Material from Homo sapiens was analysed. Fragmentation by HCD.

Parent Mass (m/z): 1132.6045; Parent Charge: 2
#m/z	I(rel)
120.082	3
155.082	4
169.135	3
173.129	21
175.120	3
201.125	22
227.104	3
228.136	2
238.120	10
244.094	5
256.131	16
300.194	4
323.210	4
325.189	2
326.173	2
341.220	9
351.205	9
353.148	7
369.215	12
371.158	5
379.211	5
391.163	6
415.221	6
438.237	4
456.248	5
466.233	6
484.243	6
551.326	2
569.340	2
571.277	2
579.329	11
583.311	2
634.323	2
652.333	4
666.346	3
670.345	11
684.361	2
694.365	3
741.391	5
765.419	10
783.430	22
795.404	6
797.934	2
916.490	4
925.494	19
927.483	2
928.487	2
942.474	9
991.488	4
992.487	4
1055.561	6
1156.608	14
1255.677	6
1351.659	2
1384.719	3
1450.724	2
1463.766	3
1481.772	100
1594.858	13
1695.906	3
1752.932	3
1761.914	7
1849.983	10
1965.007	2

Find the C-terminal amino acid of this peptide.
Arginine, written R.

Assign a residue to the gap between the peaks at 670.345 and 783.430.
The step is 113.085; leucine or isoleucine (L/I) has residue mass 113.084 and matches it.

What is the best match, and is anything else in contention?
SLVDPGTLPEVTLFTDTVGFR
Match confidence: very strong
Close rivals: none close

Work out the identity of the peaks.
{"F immonium": 120.082, "int(PG)": 155.082, "a2": 173.129, "y1": 175.120, "b2": 201.125, "int(PE)": 227.104, "int(PGT-H2O)": 238.120, "int(PGT)": 256.131, "b3": 300.194, "int(PEV)": 326.173, "int(PGTL)": 369.215, "int(DPGT)": 371.158, "y3": 379.211, "b4": 415.221, "y5": 579.329, "b7-H2O": 652.333, "b7": 670.345, "y13++": 741.391, "b8-H2O": 765.419, "b8": 783.430, "y7": 795.404, "y14++": 797.934, "y17-H2O++": 916.490, "y17++": 925.494, "y8": 942.474, "y9": 1055.561, "y10": 1156.608, "y11": 1255.677, "y12": 1384.719, "y13-H2O": 1463.766, "y13": 1481.772, "y14": 1594.858, "y15": 1695.906, "y16": 1752.932, "y17": 1849.983, "y18": 1965.007}

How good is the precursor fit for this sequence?
Expected m/z 1132.5941; deviation +9.2 ppm.

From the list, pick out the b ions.
b2, b3, b4, b7 and b8.